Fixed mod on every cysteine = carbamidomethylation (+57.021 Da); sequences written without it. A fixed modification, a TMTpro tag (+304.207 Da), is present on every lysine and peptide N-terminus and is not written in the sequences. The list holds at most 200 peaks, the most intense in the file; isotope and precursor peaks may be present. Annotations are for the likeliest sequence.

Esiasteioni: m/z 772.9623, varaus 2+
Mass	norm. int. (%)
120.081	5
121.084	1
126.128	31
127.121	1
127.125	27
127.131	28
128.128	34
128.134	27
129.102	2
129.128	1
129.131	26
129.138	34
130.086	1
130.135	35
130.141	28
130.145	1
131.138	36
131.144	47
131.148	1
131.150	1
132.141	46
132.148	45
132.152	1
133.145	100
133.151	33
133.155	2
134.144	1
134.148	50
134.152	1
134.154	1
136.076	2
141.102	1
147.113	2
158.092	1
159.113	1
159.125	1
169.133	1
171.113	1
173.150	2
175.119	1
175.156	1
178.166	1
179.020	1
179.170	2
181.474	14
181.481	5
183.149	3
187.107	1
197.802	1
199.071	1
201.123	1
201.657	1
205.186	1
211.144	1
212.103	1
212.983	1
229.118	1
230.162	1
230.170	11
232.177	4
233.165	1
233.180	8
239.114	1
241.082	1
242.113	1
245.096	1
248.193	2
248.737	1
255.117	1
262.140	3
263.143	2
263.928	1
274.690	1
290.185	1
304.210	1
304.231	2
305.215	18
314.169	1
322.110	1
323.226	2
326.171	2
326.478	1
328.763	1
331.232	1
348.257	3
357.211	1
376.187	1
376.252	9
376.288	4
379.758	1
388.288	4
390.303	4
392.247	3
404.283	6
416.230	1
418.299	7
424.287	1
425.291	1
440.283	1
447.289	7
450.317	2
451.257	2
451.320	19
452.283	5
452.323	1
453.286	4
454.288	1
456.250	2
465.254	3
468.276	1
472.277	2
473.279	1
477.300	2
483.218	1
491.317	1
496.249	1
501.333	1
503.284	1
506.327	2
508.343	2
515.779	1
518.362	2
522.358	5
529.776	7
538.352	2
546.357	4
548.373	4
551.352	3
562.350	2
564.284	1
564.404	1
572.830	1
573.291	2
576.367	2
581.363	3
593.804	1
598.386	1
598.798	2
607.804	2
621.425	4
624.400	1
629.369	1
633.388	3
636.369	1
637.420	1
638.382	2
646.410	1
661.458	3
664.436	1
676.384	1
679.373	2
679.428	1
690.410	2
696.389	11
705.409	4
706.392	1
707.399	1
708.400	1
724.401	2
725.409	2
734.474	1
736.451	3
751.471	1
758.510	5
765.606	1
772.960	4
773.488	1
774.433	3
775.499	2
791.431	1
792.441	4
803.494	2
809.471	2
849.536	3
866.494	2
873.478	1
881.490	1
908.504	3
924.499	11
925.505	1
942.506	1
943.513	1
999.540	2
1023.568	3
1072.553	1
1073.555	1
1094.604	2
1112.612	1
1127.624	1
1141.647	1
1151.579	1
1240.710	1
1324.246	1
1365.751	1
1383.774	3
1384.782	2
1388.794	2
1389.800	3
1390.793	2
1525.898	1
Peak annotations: tag reporter (126.128), tag reporter (127.121), tag reporter (127.125), tag reporter (127.131), tag reporter (128.128), tag reporter (128.134), tag reporter (129.128), tag reporter (129.131), tag reporter (129.138), tag reporter (130.135), tag reporter (130.141), tag reporter (130.145), tag reporter (131.138), tag reporter (131.144), tag reporter (131.148), tag reporter (131.150), tag reporter (132.141), tag reporter (132.148), tag reporter (132.152), tag reporter (133.145), tag reporter (133.151), tag reporter (133.155), tag reporter (134.144), tag reporter (134.148), tag reporter (134.152), tag reporter (134.154), immonium Y (136.076), intact tag (305.215), a1+ (390.303), b1+ (418.299), y1+ (451.320), y1+ iso1 (452.323), y2+ (522.358), b2+ (581.363), y3+ (621.425), b3+ (696.389), y4+ (736.451), prec++ (772.960), b4+ (809.471), y5+ (849.536), b5+ (924.499), b5+ iso1 (925.505), b6+ (1023.568), b7+ (1094.604), y7+ (1127.624)
Putative peptide: LYDIDVAK
ID confidence: 0.99
Alternative assignments: n/a
Calculated mass: 1543.9107 Da
Intensity explained: 71%
Backbone bonds with an ion: 7 of 7
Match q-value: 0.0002
From protein: Large ribosomal subunit protein uL23 (RPL23A, P62750)
Location: 116-123
Residues whose order the peaks leave open: none

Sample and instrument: The study covers Homo sapiens and Mus musculus. Conditions of this sample: run type: fraction series; material: hippocampus; tmt channels: wild type and Crbn knockout mice (4 each); fraction: 10. The proteins underwent trypsin digestion. Fragmentation: HCD; instrument: Orbitrap Eclipse.